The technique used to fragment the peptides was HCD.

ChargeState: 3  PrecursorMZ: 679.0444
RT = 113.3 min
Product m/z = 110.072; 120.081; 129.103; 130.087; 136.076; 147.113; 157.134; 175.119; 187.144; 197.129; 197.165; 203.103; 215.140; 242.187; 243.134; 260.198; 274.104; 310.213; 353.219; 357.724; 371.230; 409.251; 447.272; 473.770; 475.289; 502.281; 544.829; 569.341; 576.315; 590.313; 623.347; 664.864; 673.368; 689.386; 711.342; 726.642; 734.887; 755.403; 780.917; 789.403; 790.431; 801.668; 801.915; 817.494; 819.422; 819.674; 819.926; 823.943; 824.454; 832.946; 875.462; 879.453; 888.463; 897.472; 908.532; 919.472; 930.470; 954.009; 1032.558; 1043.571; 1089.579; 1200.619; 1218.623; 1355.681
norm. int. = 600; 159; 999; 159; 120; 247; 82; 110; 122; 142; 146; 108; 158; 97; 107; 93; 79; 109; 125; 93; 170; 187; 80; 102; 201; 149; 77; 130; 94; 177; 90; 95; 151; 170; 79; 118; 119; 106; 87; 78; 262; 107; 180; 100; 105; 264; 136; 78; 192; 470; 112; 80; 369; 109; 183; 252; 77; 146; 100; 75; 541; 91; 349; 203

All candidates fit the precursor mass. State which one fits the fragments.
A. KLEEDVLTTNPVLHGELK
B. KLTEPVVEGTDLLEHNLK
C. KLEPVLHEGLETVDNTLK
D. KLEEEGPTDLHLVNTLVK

Answer: C

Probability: 0.99
Labelled peaks:
- H immonium, 110.07
- y1-H2O, 129.10
- y1-NH3, 130.09
- y1, 147.11
- internal TL-CO, 187.14
- internal PV, 197.13
- internal TL, 215.14
- b2, 242.19
- internal LE, 243.13
- y2, 260.20
- internal PVL, 310.21
- b3-H2O, 353.22
- b3, 371.23
- b7^2, 409.25
- internal PVLH, 447.27
- b8^2, 473.77
- y4, 475.29
- b9^2, 502.28
- internal PVLHE, 576.32
- y5, 590.31
- b11^2, 623.35
- b12-H2O^2, 664.86
- prec-NH3^3, 673.37
- y6, 689.39
- y13^2, 734.89
- b14^2, 780.92
- y7, 790.43
- b7, 817.49
- y15-H2O^2, 823.94
- y15^2, 832.95
- b16-H2O^2, 879.45
- b16^2, 888.46
- y16^2, 897.47
- y8, 919.47
- y17^2, 954.01
- y9, 1032.56
- y10, 1089.58
- y11-H2O, 1200.62
- y11, 1218.62
- y12, 1355.68